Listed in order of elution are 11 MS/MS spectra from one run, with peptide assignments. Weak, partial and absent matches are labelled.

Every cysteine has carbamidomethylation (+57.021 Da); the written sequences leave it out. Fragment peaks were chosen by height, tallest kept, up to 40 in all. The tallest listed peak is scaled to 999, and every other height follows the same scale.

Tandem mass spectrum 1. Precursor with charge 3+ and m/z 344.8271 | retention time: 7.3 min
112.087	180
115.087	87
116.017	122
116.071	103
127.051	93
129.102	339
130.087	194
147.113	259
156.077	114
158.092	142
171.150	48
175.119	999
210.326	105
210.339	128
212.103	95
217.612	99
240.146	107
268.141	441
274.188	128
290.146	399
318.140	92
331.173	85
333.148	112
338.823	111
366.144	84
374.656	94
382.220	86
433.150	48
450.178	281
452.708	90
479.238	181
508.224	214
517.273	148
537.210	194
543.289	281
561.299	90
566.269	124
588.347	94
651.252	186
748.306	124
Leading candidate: QRPNSCDR (0.99)
Identified fragments:
112.087	180	R-NH3 immonium
115.087	87	unassigned
116.017	122	unassigned
116.071	103	unassigned
127.051	93	unassigned
129.102	339	unassigned
130.087	194	unassigned
147.113	259	unassigned
156.077	114	unassigned
158.092	142	y1-NH3
171.150	48	unassigned
175.119	999	y1
210.326	105	unassigned
210.339	128	unassigned
212.103	95	int(PN)
217.612	99	unassigned
240.146	107	unassigned
268.141	441	b2-NH3
274.188	128	unassigned
290.146	399	y2
318.140	92	unassigned
331.173	85	unassigned
333.148	112	unassigned
338.823	111	precursor-H2O³⁺
366.144	84	y6-NH3²⁺
374.656	94	y6²⁺
382.220	86	b3
433.150	48	y3-NH3
450.178	281	y3
452.708	90	y7²⁺
479.238	181	b4-NH3
508.224	214	unassigned
517.273	148	unassigned
537.210	194	y4
543.289	281	unassigned
561.299	90	unassigned
566.269	124	b5-NH3
588.347	94	unassigned
651.252	186	y5
748.306	124	y6

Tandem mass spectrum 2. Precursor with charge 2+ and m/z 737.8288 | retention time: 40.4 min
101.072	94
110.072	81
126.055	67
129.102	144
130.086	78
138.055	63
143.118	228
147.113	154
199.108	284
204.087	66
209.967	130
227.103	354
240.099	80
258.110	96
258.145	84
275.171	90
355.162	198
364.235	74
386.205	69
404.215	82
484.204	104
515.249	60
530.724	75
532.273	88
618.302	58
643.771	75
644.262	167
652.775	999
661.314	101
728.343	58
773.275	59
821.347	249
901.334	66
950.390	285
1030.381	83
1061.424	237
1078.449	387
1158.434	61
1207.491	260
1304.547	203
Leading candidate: GLPEQECEQQ[Deamidated]QK (0.90); GLPEQECEQQQ[Deamidated]K (0.05)
Identified fragments (best match):
101.072	94	Q immonium
110.072	81	unassigned
126.055	67	unassigned
129.102	144	y1-H2O
130.086	78	y1-NH3
138.055	63	unassigned
143.118	228	a2
147.113	154	y1
199.108	284	int(PE-CO)
204.087	66	unassigned
209.967	130	unassigned
227.103	354	int(PE)
240.099	80	int(EQ-H2O)
258.110	96	int(EQ)
258.145	84	y2-NH3
275.171	90	y2
355.162	198	int(PEQ)
364.235	74	unassigned
386.205	69	y3-H2O
404.215	82	y3
484.204	104	int(PEQE)
515.249	60	y4-NH3
530.724	75	y8-H2O²⁺
532.273	88	y4
618.302	58	unassigned
643.771	75	y10-H2O²⁺
644.262	167	y10-NH3²⁺
652.775	999	y10²⁺
661.314	101	y5
728.343	58	unassigned
773.275	59	int(PEQECE)
821.347	249	y6
901.334	66	unassigned
950.390	285	y7
1030.381	83	unassigned
1061.424	237	y8-NH3
1078.449	387	y8
1158.434	61	unassigned
1207.491	260	y9
1304.547	203	y10

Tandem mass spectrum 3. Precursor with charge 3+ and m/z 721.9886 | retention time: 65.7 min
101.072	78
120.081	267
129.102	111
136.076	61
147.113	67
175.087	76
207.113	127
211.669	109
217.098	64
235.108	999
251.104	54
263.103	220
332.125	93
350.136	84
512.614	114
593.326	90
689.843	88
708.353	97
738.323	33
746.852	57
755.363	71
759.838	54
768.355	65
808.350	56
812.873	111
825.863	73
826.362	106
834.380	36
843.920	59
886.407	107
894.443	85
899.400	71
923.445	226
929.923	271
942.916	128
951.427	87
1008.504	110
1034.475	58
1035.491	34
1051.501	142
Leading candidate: DFSFDQ[Deamidated]SERQSQDSSSGKK (0.50); DFSFDQSERQ[Deamidated]SQDSSSGKK (0.25); DFSFDQSER[Deamidated]QSQDSSSGKK (0.05); DFSFDQSERQSQ[Deamidated]DSSSGKK (0.05)
Identified fragments (best match):
101.072	78	Q immonium
120.081	267	F immonium
129.102	111	y1-H2O
136.076	61	unassigned
147.113	67	y1
175.087	76	unassigned
207.113	127	unassigned
211.669	109	unassigned
217.098	64	unassigned
235.108	999	a2
251.104	54	unassigned
263.103	220	b2
332.125	93	b3-H2O
350.136	84	b3
512.614	114	unassigned
593.326	90	y6
689.843	88	unassigned
708.353	97	y7
738.323	33	unassigned
746.852	57	unassigned
755.363	71	unassigned
759.838	54	unassigned
768.355	65	y14-NH3²⁺
808.350	56	unassigned
812.873	111	unassigned
825.863	73	y15-NH3²⁺
826.362	106	y15-NH3²⁺ iso1
834.380	36	y15²⁺
843.920	59	unassigned
886.407	107	unassigned
894.443	85	unassigned
899.400	71	y16-NH3²⁺
923.445	226	y9
929.923	271	unassigned
942.916	128	y17-NH3²⁺
951.427	87	y17²⁺
1008.504	110	unassigned
1034.475	58	y10-NH3
1035.491	34	unassigned
1051.501	142	y10

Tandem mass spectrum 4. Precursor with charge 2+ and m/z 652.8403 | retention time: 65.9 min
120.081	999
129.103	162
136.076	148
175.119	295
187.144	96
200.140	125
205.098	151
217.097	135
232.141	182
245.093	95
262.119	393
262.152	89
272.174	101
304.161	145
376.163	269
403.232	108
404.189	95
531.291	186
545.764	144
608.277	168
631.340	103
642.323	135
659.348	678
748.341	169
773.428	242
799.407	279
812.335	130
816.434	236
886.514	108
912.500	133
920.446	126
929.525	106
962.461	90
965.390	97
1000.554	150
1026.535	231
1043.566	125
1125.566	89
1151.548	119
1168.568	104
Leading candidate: FNNLR[Deamidated]QQVER (0.98)
Identified fragments:
120.081	999	F immonium
129.103	162	unassigned
136.076	148	unassigned
175.119	295	y1
187.144	96	unassigned
200.140	125	unassigned
205.098	151	unassigned
217.097	135	unassigned
232.141	182	unassigned
245.093	95	b2-NH3
262.119	393	b2
262.152	89	unassigned
272.174	101	unassigned
304.161	145	y2
376.163	269	b3
403.232	108	y3
404.189	95	unassigned
531.291	186	y4
545.764	144	unassigned
608.277	168	unassigned
631.340	103	unassigned
642.323	135	y5-NH3
659.348	678	y5
748.341	169	unassigned
773.428	242	unassigned
799.407	279	y6-NH3
812.335	130	unassigned
816.434	236	y6
886.514	108	unassigned
912.500	133	y7-NH3
920.446	126	unassigned
929.525	106	y7
962.461	90	unassigned
965.390	97	unassigned
1000.554	150	unassigned
1026.535	231	y8-NH3
1043.566	125	y8
1125.566	89	unassigned
1151.548	119	unassigned
1168.568	104	unassigned

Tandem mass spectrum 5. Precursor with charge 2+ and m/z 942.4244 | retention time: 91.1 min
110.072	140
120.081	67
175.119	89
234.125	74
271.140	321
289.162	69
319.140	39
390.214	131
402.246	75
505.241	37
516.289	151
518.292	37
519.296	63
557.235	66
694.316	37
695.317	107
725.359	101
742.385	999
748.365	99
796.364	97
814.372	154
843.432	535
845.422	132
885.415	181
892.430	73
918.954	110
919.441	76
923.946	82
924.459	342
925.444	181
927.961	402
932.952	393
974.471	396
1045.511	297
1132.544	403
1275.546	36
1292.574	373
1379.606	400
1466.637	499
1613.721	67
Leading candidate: VGNFSSCSAMTPQ[Deamidated]NLNR (0.90); VGNFSSCSAMTPQN[Deamidated]LNR (0.10)
Identified fragments (best match):
110.072	140	unassigned
120.081	67	F immonium
175.119	89	y1
234.125	74	unassigned
271.140	321	b3
289.162	69	y2
319.140	39	int(GNF)
390.214	131	unassigned
402.246	75	y3
505.241	37	b5
516.289	151	y4
518.292	37	unassigned
519.296	63	unassigned
557.235	66	unassigned
694.316	37	unassigned
695.317	107	unassigned
725.359	101	y6-NH3
742.385	999	y6
748.365	99	unassigned
796.364	97	unassigned
814.372	154	unassigned
843.432	535	y7
845.422	132	unassigned
885.415	181	unassigned
892.430	73	unassigned
918.954	110	unassigned
919.441	76	unassigned
923.946	82	unassigned
924.459	342	unassigned
925.444	181	unassigned
927.961	402	unassigned
932.952	393	unassigned
974.471	396	y8
1045.511	297	y9
1132.544	403	y10
1275.546	36	y11-NH3
1292.574	373	y11
1379.606	400	y12
1466.637	499	y13
1613.721	67	unassigned

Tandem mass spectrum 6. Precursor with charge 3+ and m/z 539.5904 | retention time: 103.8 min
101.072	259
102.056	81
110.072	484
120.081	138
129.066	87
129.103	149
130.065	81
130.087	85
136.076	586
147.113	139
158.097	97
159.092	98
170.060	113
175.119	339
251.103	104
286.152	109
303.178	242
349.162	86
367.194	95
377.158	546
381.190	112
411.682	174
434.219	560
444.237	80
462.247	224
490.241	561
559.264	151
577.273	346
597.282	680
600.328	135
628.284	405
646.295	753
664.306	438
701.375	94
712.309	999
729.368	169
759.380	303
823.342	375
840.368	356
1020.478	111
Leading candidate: [Gln->pyro-Glu]-QQHLSSLQDYMQR (0.99)
Identified fragments:
101.072	259	Q immonium
102.056	81	unassigned
110.072	484	H immonium
120.081	138	unassigned
129.066	87	unassigned
129.103	149	unassigned
130.065	81	unassigned
130.087	85	unassigned
136.076	586	Y immonium
147.113	139	unassigned
158.097	97	unassigned
159.092	98	unassigned
170.060	113	unassigned
175.119	339	y1
251.103	104	unassigned
286.152	109	y2-NH3
303.178	242	y2
349.162	86	a3
367.194	95	unassigned
377.158	546	b3
381.190	112	unassigned
411.682	174	y6-H2O²⁺
434.219	560	y3
444.237	80	unassigned
462.247	224	a4
490.241	561	b4
559.264	151	b5-H2O
577.273	346	b5
597.282	680	y4
600.328	135	unassigned
628.284	405	unassigned
646.295	753	b6-H2O
664.306	438	b6
701.375	94	unassigned
712.309	999	y5
729.368	169	unassigned
759.380	303	b7-H2O
823.342	375	y6-NH3
840.368	356	y6
1020.478	111	b9

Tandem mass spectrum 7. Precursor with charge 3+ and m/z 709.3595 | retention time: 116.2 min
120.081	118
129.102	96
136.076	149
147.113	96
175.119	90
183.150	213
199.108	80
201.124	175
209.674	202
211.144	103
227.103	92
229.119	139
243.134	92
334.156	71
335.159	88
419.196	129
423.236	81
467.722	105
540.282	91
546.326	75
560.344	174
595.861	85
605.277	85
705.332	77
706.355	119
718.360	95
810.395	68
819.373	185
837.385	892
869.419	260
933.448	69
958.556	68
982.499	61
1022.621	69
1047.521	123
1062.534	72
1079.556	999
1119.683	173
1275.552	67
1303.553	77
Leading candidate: EALSHGQNPLPIYCALNTK (0.90)
Identified fragments:
120.081	118	unassigned
129.102	96	y1-H2O
136.076	149	Y immonium
147.113	96	y1
175.119	90	unassigned
183.150	213	int(PL-CO)
199.108	80	unassigned
201.124	175	int(LS)
209.674	202	unassigned
211.144	103	int(PL)
227.103	92	unassigned
229.119	139	unassigned
243.134	92	unassigned
334.156	71	unassigned
335.159	88	unassigned
419.196	129	b8²⁺
423.236	81	unassigned
467.722	105	b9²⁺
540.282	91	y9²⁺
546.326	75	y5
560.344	174	unassigned
595.861	85	unassigned
605.277	85	int(PIYCA)
705.332	77	b7-H2O
706.355	119	y6
718.360	95	int(PIYCAL)
810.395	68	unassigned
819.373	185	b8-H2O
837.385	892	b8
869.419	260	y7
933.448	69	unassigned
958.556	68	unassigned
982.499	61	y8
1022.621	69	unassigned
1047.521	123	b10
1062.534	72	y9-NH3
1079.556	999	y9
1119.683	173	unassigned
1275.552	67	unassigned
1303.553	77	unassigned

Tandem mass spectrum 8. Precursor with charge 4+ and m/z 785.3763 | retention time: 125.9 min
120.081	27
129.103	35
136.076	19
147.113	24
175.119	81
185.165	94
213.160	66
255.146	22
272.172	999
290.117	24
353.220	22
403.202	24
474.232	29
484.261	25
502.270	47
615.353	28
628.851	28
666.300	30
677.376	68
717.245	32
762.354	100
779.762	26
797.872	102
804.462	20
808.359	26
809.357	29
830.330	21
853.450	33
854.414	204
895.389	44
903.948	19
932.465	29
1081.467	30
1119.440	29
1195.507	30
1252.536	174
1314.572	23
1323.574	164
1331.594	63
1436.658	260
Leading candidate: VLSAMINSNDDNGVLAGNWSGTYTGGRDPR via the M+1 peak (0.90)
Identified fragments:
120.081	27	unassigned
129.103	35	unassigned
136.076	19	Y immonium
147.113	24	unassigned
175.119	81	y1
185.165	94	a2
213.160	66	b2
255.146	22	y2-NH3
272.172	999	y2
290.117	24	int(SAM)
353.220	22	b4-H2O
403.202	24	int(LSAM)
474.232	29	unassigned
484.261	25	b5-H2O
502.270	47	b5
615.353	28	b6
628.851	28	unassigned
666.300	30	unassigned
677.376	68	unassigned
717.245	32	unassigned
762.354	100	y14²⁺
779.762	26	unassigned
797.872	102	y15²⁺
804.462	20	unassigned
808.359	26	unassigned
809.357	29	unassigned
830.330	21	unassigned
853.450	33	unassigned
854.414	204	y16²⁺
895.389	44	unassigned
903.948	19	y17²⁺
932.465	29	y18²⁺
1081.467	30	unassigned
1119.440	29	unassigned
1195.507	30	unassigned
1252.536	174	unassigned
1314.572	23	b13-NH3
1323.574	164	unassigned
1331.594	63	b13
1436.658	260	unassigned

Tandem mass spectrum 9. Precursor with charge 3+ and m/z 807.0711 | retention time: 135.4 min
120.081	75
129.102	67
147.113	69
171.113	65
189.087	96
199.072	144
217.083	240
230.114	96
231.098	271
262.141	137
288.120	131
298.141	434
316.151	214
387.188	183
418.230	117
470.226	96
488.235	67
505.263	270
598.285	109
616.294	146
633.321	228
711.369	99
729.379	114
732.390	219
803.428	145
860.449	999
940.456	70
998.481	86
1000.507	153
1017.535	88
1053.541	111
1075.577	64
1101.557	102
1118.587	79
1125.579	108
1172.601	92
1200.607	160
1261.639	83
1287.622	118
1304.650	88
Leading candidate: DTVATQLSEAVDATR[Deamidated]GAVQSGVDK (0.99)
Identified fragments:
120.081	75	unassigned
129.102	67	y1-H2O
147.113	69	y1
171.113	65	int(VA)
189.087	96	a2
199.072	144	b2-H2O
217.083	240	b2
230.114	96	int(TQ)
231.098	271	unassigned
262.141	137	y2
288.120	131	int(SEA)
298.141	434	b3-H2O
316.151	214	b3
387.188	183	b4
418.230	117	y4
470.226	96	b5-H2O
488.235	67	b5
505.263	270	y5
598.285	109	b6-H2O
616.294	146	b6
633.321	228	y6
711.369	99	b7-H2O
729.379	114	b7
732.390	219	y7
803.428	145	y8
860.449	999	y9
940.456	70	unassigned
998.481	86	b10-H2O
1000.507	153	y10-NH3
1017.535	88	y10
1053.541	111	unassigned
1075.577	64	unassigned
1101.557	102	y11-NH3
1118.587	79	y11
1125.579	108	unassigned
1172.601	92	y12-NH3
1200.607	160	unassigned
1261.639	83	unassigned
1287.622	118	y13-NH3
1304.650	88	y13

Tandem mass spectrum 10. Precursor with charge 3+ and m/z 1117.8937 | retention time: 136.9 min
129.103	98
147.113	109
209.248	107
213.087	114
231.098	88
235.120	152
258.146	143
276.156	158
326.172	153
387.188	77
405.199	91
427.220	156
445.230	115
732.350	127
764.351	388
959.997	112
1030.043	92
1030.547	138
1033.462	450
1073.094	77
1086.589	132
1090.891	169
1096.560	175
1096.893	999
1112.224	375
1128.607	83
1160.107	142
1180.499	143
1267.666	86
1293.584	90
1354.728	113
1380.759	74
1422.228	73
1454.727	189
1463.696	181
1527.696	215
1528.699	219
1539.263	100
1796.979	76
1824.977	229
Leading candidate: ETLTPSELRDLVTQQLPHLM[Oxidation]PSNCGLEEK (0.90)
Identified fragments:
129.103	98	y1-H2O
147.113	109	y1
209.248	107	unassigned
213.087	114	b2-H2O
231.098	88	b2
235.120	152	int(PH)
258.146	143	y2-H2O
276.156	158	y2
326.172	153	b3-H2O
387.188	77	y3-H2O
405.199	91	y3
427.220	156	b4-H2O
445.230	115	b4
732.350	127	y13-CH4SO²⁺
764.351	388	y13²⁺
959.997	112	unassigned
1030.043	92	b18²⁺
1030.547	138	b18²⁺ iso1
1033.462	450	y9
1073.094	77	unassigned
1086.589	132	b19²⁺
1090.891	169	unassigned
1096.560	175	precursor-CH4SO³⁺
1096.893	999	unassigned
1112.224	375	precursor-NH3³⁺
1128.607	83	unassigned
1160.107	142	b20²⁺
1180.499	143	y10
1267.666	86	unassigned
1293.584	90	y11
1354.728	113	b12
1380.759	74	unassigned
1422.228	73	unassigned
1454.727	189	unassigned
1463.696	181	y13-CH4SO
1527.696	215	y13
1528.699	219	y13 iso1
1539.263	100	unassigned
1796.979	76	a16
1824.977	229	b16

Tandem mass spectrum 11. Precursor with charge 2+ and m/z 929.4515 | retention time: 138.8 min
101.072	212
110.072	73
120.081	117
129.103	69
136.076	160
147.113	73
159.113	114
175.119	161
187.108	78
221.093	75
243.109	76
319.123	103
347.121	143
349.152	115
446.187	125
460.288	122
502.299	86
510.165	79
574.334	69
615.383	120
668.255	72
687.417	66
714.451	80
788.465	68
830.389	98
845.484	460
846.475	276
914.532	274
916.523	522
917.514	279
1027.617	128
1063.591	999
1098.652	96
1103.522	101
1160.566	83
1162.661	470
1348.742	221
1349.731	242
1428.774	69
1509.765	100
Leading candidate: YGQ[Deamidated]CWVFAGTLNTALR (0.90); YGQCWVFAGTLNTALR via the M+1 peak (0.05)
Identified fragments (best match):
101.072	212	unassigned
110.072	73	unassigned
120.081	117	F immonium
129.103	69	unassigned
136.076	160	Y immonium
147.113	73	unassigned
159.113	114	unassigned
175.119	161	y1
187.108	78	unassigned
221.093	75	b2
243.109	76	unassigned
319.123	103	int(CW-CO)
347.121	143	int(CW)
349.152	115	unassigned
446.187	125	int(CWV)
460.288	122	y4
502.299	86	unassigned
510.165	79	b4
574.334	69	y5
615.383	120	unassigned
668.255	72	unassigned
687.417	66	y6
714.451	80	unassigned
788.465	68	y7
830.389	98	unassigned
845.484	460	y8
846.475	276	unassigned
914.532	274	unassigned
916.523	522	y9
917.514	279	unassigned
1027.617	128	unassigned
1063.591	999	y10
1098.652	96	unassigned
1103.522	101	unassigned
1160.566	83	unassigned
1162.661	470	y11
1348.742	221	y12
1349.731	242	unassigned
1428.774	69	unassigned
1509.765	100	unassigned

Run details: Taxon: Homo sapiens. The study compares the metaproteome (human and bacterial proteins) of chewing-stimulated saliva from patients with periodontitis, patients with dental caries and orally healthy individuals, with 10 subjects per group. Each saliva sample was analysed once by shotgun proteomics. Sample conditions: material: stimulated saliva; extract: LysC and trypsin digest; method: nano-LC C18 reversed phase, Q Exactive HF, top12 DDA HCD. Proteins were digested with trypsin. The peptide ions were fragmented by HCD.